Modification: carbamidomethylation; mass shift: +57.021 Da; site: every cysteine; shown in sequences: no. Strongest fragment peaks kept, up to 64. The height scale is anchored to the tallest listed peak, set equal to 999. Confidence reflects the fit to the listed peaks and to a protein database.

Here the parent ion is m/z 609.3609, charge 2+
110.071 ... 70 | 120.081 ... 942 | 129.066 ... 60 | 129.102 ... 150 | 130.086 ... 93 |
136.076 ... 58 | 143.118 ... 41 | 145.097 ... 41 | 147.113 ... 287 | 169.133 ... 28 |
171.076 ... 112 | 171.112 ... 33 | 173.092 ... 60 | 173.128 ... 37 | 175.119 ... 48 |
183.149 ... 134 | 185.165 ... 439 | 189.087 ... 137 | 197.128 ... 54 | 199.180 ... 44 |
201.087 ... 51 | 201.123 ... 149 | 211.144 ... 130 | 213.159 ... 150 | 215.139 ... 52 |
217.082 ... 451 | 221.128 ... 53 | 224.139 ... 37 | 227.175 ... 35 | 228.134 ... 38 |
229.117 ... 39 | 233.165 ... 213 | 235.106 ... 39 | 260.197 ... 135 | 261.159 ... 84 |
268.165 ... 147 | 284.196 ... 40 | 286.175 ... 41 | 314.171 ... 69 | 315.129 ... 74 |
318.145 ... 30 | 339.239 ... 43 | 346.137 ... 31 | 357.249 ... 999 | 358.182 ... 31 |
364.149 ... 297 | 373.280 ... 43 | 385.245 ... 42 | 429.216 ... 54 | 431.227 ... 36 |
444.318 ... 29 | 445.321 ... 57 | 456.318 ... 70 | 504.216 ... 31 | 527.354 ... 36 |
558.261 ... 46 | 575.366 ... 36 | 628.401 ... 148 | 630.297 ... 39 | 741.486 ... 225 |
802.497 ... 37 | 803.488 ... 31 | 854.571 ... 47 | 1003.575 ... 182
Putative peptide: TDFILTAVPLK
Match confidence: 99%
Alternatives: none in contention
PTMs: none | Molecular formula: C58H96N12O16 | Monoisotopic mass: 1216.7067 Da | Mass error: +0.4 ppm | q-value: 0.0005 | Source protein: Double-strand break repair protein (LOC118263515, A0A2H1WIB5) | Taxon: Spodoptera frugiperda | Measured neutral mass: 1216.707 Da
Annotation: 147.113 is y1, 260.197 is y2, 357.249 is y3, 456.318 is y4, 527.354 is y5, 628.401 is y6, 741.486 is y7, 854.571 is y8, 217.082 is b2, 364.149 is b3, 129.102 is y1-H2O, 130.086 is y1-NH3, 339.239 is y3-H2O, 346.137 is b3-H2O, 189.087 is a2, 143.118 is int AV-CO, 145.097 is int TA-CO, 169.133 is int VP-CO, 171.112 is int AV, 173.092 is int TA, 183.149 is int PL-CO, 197.128 is int VP, 199.180 is int IL-CO, 211.144 is int PL, 215.139 is int LT, 227.175 is int IL, 233.165 is int FI-CO, 261.159 is int FI, 268.165 is int AVP, 286.175 is int LTA, 385.245 is int LTAV, 120.081 is immonium F

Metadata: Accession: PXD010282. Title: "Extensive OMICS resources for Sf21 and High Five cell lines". Organisms in this study: Spodoptera frugiperda and Trichoplusia ni. The protease used was trypsin. Fragments with a clear isotope pattern were recalculated as singly charged ions.